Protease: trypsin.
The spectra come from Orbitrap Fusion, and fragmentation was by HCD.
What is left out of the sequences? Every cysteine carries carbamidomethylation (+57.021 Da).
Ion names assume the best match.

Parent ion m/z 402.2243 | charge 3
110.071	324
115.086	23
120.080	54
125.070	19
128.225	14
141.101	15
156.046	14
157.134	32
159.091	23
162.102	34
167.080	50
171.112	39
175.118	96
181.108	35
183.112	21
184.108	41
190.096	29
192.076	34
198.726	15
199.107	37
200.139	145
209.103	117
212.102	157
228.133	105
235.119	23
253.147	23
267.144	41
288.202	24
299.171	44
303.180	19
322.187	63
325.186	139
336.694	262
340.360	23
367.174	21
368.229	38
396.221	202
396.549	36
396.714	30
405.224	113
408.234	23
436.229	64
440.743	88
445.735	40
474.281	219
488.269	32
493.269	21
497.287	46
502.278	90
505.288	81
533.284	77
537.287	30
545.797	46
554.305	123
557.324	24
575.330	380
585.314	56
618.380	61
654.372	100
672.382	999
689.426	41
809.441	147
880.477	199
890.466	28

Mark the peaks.
110.071: imm H
159.091: imm W
171.112: internal PT-CO
175.118: y1
181.108: internal AH-CO
184.108: a2
199.107: internal PT
200.139: internal NI-CO
209.103: internal AH
212.102: b2
228.133: internal NI
235.119: internal HP
267.144: b5²⁺
288.202: y2
299.171: internal NIA
322.187: internal IAH
325.186: b3
336.694: y5²⁺
368.229: a4
396.221: b4
396.549: precursor-NH3³⁺
396.714: y6-NH3²⁺
405.224: y6²⁺
436.229: internal NIAH
440.743: y7²⁺
474.281: y3
497.287: y8²⁺
505.288: a5
533.284: b5
545.797: y9-NH3²⁺
554.305: y9²⁺
557.324: y4-H2O
575.330: y4
654.372: y5-H2O
672.382: y5
809.441: y6
880.477: y7

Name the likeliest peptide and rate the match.
  PNIAHPTWLR (prob. 99%)

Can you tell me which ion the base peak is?
m/z 672.382 is y5: the last 5 residues (PTWLR), charge 1+.

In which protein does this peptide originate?
Trehalose-6-phosphate hydrolase (treA, A0A0D8FQG3), residues 2 to 11.

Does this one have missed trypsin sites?
None were missed.

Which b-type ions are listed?
b2, b3, b4 and b5.